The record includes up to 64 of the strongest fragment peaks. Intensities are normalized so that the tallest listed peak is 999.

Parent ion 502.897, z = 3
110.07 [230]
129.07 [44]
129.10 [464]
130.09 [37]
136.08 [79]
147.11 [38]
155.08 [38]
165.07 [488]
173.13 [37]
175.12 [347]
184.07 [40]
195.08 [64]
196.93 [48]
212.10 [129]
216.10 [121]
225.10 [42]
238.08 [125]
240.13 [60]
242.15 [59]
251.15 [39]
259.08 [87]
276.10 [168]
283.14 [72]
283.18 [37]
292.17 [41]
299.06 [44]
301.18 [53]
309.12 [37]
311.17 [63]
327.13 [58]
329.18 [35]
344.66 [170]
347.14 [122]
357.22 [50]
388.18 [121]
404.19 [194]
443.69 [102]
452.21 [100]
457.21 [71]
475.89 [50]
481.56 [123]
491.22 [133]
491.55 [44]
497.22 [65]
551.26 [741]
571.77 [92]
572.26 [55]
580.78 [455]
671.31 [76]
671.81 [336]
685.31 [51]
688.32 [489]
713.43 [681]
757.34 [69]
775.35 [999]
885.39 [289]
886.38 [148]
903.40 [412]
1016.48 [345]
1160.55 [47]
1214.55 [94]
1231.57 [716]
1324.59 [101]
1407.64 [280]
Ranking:
1. M[Oxidation]QAGSLQSHFNDR [99%]
Formula: C61H95N21O22S | Matched intensity: 70% | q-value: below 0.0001 | Neutral mass: 1505.669 Da
Assignments: 110.07 is imm H | 129.07 is internal AG | 175.12 is y1 | 212.10 is b2-CH4SO | 216.10 is internal QS | 225.10 is internal SH | 242.15 is internal LQ | 259.08 is b2-NH3 | 276.10 is b2 | 283.14 is b3-CH4SO | 311.17 is internal SLQ-H2O | 329.18 is internal SLQ | 344.66 is y5++ | 347.14 is b3 | 388.18 is y6++ | 404.19 is y3 | 443.69 is y7-NH3++ | 452.21 is y7++ | 481.56 is parent-CH4SO+++ | 497.22 is parent-NH3+++ | 551.26 is y4 | 571.77 is y10-H2O++ | 572.26 is y10-NH3++ | 580.78 is y10++ | 671.81 is y12-NH3++ | 688.32 is y5 | 757.34 is y6-H2O | 775.35 is y6 | 885.39 is y7-H2O | 886.38 is y7-NH3 | 903.40 is y7 | 1016.48 is y8 | 1160.55 is y10 | 1214.55 is y11-NH3 | 1231.57 is y11

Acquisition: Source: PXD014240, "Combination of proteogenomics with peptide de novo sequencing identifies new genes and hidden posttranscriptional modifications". Sample source (organism): Sordaria macrospora. Sample conditions: strain: R19027 (wild type); genotype: wild type; genome: PRJNA391581; material: mycelium; time: 7 days; medium: BMM liquid medium; method: trypsin digestion, pH 8. The protease here was trypsin.